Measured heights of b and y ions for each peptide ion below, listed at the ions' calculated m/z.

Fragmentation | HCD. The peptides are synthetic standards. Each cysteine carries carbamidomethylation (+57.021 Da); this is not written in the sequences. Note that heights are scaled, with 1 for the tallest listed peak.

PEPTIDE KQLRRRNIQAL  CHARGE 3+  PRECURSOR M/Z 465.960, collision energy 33
132.1019 <1.00> = y1; 203.1390 <0.50> = y2; 419.7777 <0.17> = b6^2; 435.7670 <0.08> = y7^2; 476.7992 <0.25> = b7^2; 533.3412 <0.25> = b8^2; 570.3596 <0.17> = y9^2; 597.3705 <0.33> = b9^2
632.8891 <0.33> = b10^2; 634.3889 <0.33> = y10^2

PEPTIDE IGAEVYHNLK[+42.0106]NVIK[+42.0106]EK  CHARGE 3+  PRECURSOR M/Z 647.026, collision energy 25
147.1128 <0.01> = y1; 171.1128 <0.11> = b2; 242.1499 <0.03> = b3; 276.1554 <0.02> = y2; 371.1925 <0.03> = b4; 442.7167 <0.02> = b8^2; 446.2609 <0.06> = y3; 470.2609 <0.01> = b5
499.2587 <0.01> = b9^2; 559.3450 <0.11> = y4; 584.3115 <0.06> = b10^2; 641.3329 <0.14> = b11^2; 653.8775 <0.04> = y10^2; 658.4134 <0.03> = y5; 690.8671 <0.05> = b12^2; 735.4092 <0.16> = y11^2
772.4564 <0.16> = y6; 784.9434 <0.16> = y12^2; 849.4647 <0.16> = y13^2; 884.4261 <0.02> = b8; 884.9832 <0.31> = y14^2; 913.4940 <1.00> = y15^2; 942.5618 <0.05> = y7; 997.5101 <0.03> = b9
1167.6157 <0.01> = b10; 1169.6888 <0.03> = y9; 1380.7271 <0.01> = b12

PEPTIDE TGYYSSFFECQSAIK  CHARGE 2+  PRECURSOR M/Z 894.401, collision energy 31
147.1128 <0.20> = y1; 159.0764 <0.15> = b2; 260.1969 <0.11> = y2; 322.1397 <1.00> = b3; 331.2340 <0.11> = y3; 418.2660 <0.32> = y4; 485.2031 <0.08> = b4; 491.7368 <0.01> = y8^2
546.3246 <0.15> = y5; 572.2351 <0.05> = b5; 659.2672 <0.02> = b6; 706.3552 <0.48> = y6; 806.3356 <0.02> = b7; 835.3978 <0.49> = y7; 982.4662 <0.70> = y8; 1129.5347 <0.47> = y9
1216.5667 <0.59> = y10; 1303.5988 <0.88> = y11; 1466.6620 <0.34> = y12; 1629.7253 <0.02> = y13

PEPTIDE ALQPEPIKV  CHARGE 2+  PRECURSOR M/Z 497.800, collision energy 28
118.0863 <0.02> = y1; 185.1284 <0.26> = b2; 246.1812 <0.16> = y2; 313.1870 <0.16> = b3; 341.7103 <0.03> = y6^2; 405.7396 <0.02> = y7^2; 456.3181 <0.34> = y4; 585.3607 <0.03> = y5
682.4134 <1.00> = y6; 749.4192 <0.03> = b7; 810.4720 <0.08> = y7